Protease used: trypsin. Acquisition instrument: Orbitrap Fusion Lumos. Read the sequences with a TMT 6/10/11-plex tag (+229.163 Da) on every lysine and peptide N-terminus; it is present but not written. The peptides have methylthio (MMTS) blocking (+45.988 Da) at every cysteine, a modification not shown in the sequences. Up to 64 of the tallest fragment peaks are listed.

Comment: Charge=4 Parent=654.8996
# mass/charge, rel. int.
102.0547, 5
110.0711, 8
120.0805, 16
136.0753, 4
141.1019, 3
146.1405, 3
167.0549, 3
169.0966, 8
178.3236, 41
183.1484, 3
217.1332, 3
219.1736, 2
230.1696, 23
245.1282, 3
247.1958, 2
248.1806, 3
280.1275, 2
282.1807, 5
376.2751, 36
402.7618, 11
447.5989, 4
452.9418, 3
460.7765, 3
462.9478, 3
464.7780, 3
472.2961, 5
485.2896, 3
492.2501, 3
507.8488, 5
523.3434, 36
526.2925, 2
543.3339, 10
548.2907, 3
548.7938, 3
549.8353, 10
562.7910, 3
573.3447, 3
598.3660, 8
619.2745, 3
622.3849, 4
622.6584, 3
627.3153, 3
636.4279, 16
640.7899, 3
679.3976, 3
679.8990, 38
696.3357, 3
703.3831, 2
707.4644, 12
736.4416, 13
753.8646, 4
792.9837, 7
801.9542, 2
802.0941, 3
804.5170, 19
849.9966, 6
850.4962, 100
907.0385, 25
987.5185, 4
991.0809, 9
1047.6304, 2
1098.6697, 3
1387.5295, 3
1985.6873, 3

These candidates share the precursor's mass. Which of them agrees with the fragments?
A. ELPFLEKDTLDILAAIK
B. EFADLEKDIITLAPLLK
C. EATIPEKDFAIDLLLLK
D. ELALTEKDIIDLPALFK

D

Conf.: almost certain
Peak assignments: b11++ = 850.4962, b8++ = 679.8990, y1 = 376.2751, y2 = 523.3434, b12++ = 907.0385, tag ion = 230.1696, y5 = 804.5170, F immonium = 120.0805, y3 = 636.4279, b9++ = 736.4416, y4 = 707.4644, y5++ = 402.7618, b3 = 543.3339, b14++ = 991.0809, int. PA = 169.0966, b10++ = 792.9837, E immonium = 102.0547, int. LPA = 282.1807, b2 = 472.2961, b7++ = 622.3849, int. PA-CO = 141.1019, b15++ = 1047.6304, int. TEKD = 703.3831